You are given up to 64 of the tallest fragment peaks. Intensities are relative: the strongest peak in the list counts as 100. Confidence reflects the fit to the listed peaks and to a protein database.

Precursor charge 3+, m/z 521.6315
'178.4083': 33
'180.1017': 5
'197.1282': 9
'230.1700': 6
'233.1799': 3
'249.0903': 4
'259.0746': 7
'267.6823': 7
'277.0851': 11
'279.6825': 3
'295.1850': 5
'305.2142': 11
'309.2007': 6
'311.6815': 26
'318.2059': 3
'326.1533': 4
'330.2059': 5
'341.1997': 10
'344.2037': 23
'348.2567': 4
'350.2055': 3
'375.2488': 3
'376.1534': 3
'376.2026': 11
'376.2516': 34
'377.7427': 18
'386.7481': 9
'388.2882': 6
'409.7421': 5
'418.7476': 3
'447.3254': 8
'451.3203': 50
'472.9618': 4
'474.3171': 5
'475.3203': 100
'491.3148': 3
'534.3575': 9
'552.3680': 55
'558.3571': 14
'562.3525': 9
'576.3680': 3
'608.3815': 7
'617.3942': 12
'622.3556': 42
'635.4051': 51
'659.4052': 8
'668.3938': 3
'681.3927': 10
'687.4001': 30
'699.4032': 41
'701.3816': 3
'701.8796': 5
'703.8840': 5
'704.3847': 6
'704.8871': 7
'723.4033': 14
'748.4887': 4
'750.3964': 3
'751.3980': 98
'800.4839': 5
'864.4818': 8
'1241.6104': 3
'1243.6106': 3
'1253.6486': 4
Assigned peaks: 451.32 is y1; 552.37 is y2; 699.40 is y3; 350.21 is y3++; 376.25 is b1; 475.32 is b2; 622.36 is b3; 751.40 is b4; 864.48 is b5; 534.36 is y2-H2O; 267.68 is y2-H2O++; 635.41 is y3-CH4SO; 681.39 is y3-H2O; 318.21 is y3-CH4SO++; 341.20 is y3-H2O++; 748.49 is y4-CH4SO; 558.36 is b3-CH4SO; 687.40 is b4-CH4SO; 800.48 is b5-CH4SO; 348.26 is a1; 447.33 is a2; 723.40 is a4; 249.09 is int(M(+15.99)T); 259.07 is int(M(+15.99)E-H2O); 277.09 is int(M(+15.99)E); 376.15 is int(VM(+15.99)E); 305.21 is tag ion
Potential peptides:
* (+304.21)-AVM(+15.99)EIM(+15.99)TK(+304.21)	confident, 99%
Bonds covered: 7 of 7
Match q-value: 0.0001
Protein: Endophilin-A1 (SH3GL2, Q99962)
Observed mass: 1561.873 Da

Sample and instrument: Taxonomy: Homo sapiens. The enzyme used for digestion was trypsin. Acquisition: HCD on Orbitrap Fusion Lumos.